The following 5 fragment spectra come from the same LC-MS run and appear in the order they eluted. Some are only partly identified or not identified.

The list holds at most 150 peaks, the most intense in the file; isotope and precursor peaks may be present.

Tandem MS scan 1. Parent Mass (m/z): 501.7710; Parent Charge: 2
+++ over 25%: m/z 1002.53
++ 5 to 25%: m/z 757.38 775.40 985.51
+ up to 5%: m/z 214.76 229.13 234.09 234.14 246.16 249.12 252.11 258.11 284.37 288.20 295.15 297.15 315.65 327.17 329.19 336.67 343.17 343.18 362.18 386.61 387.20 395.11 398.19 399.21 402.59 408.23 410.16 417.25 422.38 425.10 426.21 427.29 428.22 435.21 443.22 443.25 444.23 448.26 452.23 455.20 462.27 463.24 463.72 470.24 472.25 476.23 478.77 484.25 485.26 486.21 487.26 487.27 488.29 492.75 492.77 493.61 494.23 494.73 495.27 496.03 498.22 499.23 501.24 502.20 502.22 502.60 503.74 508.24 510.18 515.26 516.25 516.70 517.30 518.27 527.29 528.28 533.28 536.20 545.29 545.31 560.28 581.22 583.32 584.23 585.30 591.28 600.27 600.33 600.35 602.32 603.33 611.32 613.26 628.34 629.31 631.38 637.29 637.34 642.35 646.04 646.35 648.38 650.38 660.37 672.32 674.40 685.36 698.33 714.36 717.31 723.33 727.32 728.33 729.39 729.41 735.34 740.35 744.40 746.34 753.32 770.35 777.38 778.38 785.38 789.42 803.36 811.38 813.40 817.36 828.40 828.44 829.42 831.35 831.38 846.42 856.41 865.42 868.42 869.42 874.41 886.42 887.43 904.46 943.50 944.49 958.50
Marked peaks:
- 246.16: y2 +AR
- 660.37: y6
- 789.42: y7 +E
- 846.42: y8 +G
- 343.18: b3 +RGE
- 515.26: b5 +TA
- 628.34: b6 +L
- 757.38: b7 +E
- 229.13: y2-NH3
- 642.35: y6-H2O
- 829.42: y8-NH3
- 426.21: b4-H2O
- 498.22: b5-NH3
- 611.32: b6-NH3
- 740.35: b7-NH3
- 811.38: b8-NH3
- 600.35: a6
- 729.39: a7
- 492.77: precursor-H2O²⁺
- 1002.53: precursor
Sequence: RGETALEAR
ID confidence: high
Competing matches: nothing close
Formula: C40H71N15O15
Neutral mass: 1001.527 Da

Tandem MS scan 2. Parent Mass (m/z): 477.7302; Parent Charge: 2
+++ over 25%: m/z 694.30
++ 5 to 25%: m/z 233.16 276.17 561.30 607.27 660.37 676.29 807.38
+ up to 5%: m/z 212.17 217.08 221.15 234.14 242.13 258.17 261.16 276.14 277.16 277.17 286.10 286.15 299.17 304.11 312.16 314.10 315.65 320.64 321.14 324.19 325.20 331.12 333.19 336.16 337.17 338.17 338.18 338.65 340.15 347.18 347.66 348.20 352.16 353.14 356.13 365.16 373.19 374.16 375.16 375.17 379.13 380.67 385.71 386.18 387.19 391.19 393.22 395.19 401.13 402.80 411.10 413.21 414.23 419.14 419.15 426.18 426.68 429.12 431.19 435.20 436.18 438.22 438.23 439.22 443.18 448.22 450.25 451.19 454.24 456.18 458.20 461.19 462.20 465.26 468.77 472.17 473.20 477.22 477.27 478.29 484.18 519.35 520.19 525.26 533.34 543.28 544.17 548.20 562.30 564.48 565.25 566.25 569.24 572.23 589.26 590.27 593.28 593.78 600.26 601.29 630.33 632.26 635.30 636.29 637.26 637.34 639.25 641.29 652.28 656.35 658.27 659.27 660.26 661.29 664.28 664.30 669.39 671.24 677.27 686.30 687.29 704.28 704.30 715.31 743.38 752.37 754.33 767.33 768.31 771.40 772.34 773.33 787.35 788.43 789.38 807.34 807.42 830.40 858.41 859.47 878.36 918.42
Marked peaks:
- 276.17: y2 +TR
- 391.19: y3 +D
- 607.27: y5 +ES
- 694.30: y6 +S
- 807.38: y7 +L
- 261.16: b2 +FL
- 373.19: y3-H2O
- 589.26: y5-H2O
- 676.29: y6-H2O
- 677.27: y6-NH3
- 338.65: y6-H2O²⁺
- 789.38: y7-H2O
- 395.19: y7-H2O²⁺
- 661.29: b6-H2O
- 233.16: a2
- 217.08: SE internal
- 277.17: y2+i
Sequence: FLSESDTR
ID confidence: high
Competing matches: nothing close
Formula: C40H63N11O16
Neutral mass: 953.446 Da

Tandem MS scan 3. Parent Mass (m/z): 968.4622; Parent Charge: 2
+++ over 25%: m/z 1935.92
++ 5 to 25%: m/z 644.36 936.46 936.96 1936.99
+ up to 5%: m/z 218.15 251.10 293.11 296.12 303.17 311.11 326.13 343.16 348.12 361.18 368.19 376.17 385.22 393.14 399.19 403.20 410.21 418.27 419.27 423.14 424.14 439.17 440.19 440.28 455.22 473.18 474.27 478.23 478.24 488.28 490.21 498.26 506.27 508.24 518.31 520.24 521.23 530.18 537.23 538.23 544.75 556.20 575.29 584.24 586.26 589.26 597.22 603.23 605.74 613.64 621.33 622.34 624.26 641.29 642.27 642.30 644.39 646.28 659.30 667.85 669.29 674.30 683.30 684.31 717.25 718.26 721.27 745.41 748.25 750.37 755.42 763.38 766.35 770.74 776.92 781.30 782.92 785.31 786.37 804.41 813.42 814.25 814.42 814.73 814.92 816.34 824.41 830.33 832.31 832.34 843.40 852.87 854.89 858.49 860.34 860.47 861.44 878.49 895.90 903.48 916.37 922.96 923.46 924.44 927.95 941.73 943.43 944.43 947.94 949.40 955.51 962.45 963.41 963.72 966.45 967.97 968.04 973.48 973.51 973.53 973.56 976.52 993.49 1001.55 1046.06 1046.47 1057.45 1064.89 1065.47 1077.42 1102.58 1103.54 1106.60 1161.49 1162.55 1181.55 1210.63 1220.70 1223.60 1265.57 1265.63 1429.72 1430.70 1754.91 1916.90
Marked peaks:
- 361.18: y3 +ADR
- 474.27: y4 +L
- 621.33: y5 +F
- 750.37: y6 +E
- 993.49: y8 +DK
- 667.85: y11²⁺ +DLI
- 813.42: y13²⁺ +QY
- 311.11: b2 +M[Oxidation]Y
- 439.17: b3 +Q
- 717.25: b5 +YD
- 830.33: b6 +L
- 860.47: y7-H2O
- 861.44: y7-NH3
- 804.41: y13-H2O²⁺
- 718.26: b5+i
Sequence: M[Oxidation]YQYDLIDKEFLADR
ID confidence: fairly high
Competing matches: nothing close
Formula: C87H130N20O28S
Neutral mass: 1934.910 Da

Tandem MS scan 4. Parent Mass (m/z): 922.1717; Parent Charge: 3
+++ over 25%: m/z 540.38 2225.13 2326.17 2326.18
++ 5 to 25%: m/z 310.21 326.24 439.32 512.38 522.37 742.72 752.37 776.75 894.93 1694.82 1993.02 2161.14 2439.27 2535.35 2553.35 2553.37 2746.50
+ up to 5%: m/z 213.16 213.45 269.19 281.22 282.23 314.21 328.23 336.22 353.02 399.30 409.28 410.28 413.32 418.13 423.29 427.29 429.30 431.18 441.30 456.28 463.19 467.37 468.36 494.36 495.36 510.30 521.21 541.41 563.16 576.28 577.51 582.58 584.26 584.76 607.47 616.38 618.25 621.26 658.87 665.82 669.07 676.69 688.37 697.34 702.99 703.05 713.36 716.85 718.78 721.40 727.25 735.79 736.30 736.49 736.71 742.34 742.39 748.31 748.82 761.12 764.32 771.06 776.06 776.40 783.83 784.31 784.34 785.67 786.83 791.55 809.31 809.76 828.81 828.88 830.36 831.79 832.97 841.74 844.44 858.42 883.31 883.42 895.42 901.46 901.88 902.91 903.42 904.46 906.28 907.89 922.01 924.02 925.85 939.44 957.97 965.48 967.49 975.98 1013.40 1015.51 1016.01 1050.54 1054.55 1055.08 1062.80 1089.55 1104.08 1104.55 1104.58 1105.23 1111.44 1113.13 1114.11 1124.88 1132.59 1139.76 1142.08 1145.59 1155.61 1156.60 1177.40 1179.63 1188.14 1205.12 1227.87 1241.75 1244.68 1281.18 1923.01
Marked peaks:
- 616.38: y5
- 965.48: y18²⁺
- 2225.13: y21 +PVV
- 2326.18: y22 +T
- 2439.27: y23 +L
- 213.16: b2 +LV
- 326.24: b3 +I
- 439.32: b4 +L
- 540.38: b5 +T
- 736.49: b7 +PV
- 2161.14: y21-CH4SO
- 1104.08: y21-H2O²⁺
- 1104.55: y21-NH3²⁺
- 2535.35: y24-NH3
- 522.37: b5-H2O
- 512.38: a5
- 427.29: VILT internal
- 1104.58: y21-H2O²⁺+i
Sequence: LVILTPVVENAIAGDAM[Oxidation]RPGDVLQTR
ID confidence: low
Competing matches: nothing close
Neutral mass: 2763.493 Da

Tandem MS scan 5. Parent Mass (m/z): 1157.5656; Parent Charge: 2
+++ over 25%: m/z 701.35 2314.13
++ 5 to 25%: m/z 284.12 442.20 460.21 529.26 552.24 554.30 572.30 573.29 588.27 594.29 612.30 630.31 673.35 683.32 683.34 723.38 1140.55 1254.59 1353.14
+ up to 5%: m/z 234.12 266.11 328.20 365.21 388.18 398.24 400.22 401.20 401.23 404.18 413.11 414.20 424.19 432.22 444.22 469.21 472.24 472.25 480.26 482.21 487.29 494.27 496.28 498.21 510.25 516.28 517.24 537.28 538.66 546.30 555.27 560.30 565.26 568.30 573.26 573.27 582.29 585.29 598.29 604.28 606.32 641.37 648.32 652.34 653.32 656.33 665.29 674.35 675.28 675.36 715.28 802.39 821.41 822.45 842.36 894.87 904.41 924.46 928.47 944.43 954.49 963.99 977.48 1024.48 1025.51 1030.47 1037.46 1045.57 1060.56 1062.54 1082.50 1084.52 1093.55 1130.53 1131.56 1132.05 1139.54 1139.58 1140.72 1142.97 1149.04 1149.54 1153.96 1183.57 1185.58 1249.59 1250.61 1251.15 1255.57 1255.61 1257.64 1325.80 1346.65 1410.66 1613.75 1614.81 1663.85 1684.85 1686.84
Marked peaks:
- 494.27: y4
- 652.34: y6 +SA
- 723.38: y7 +A
- 822.45: y8 +V
- 1082.50: y10 +EM
- 1183.57: y11 +T
- 1254.59: y12 +A
- 1684.85: y16
- 460.21: b5
- 573.29: b6 +L
- 630.31: b7 +G
- 701.35: b8 +A
- 1131.56: b12
- 954.49: y19-H2O²⁺
- 1084.52: y22-NH3²⁺
- 284.12: b3-H2O
- 442.20: b5-H2O
- 555.27: b6-H2O
- 612.30: b7-H2O
- 683.34: b8-H2O
- 1149.04: precursor-NH3²⁺
- 2314.13: precursor
Sequence: ETASALGAPYVATEMVASAEFAK
ID confidence: fairly high
Competing matches: nothing close
Formula: C102H160N24O35S
Neutral mass: 2313.117 Da

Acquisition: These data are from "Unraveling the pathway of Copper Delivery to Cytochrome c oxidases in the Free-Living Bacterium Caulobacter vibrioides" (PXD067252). The sample derives from Caulobacter vibrioides NA1000. The study examines how Caulobacter vibrioides delivers copper to its aa3-type and cbb3-type cytochrome c oxidases, including the roles of the FixI ATPase, the PccA chaperone, CtaG and the outer membrane receptor TccA. Label-free proteomics compared whole-cell proteomes of wild type and Cu-trafficking or oxidase mutants, and of cells grown aerobically or microaerobically in PYE medium. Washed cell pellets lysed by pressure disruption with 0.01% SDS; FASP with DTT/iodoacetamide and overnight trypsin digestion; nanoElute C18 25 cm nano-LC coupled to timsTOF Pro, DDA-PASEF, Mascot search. Experimental condition: strain: NA1000; material: whole cells. Digestion was done with trypsin. Recorded on timsTOF Pro.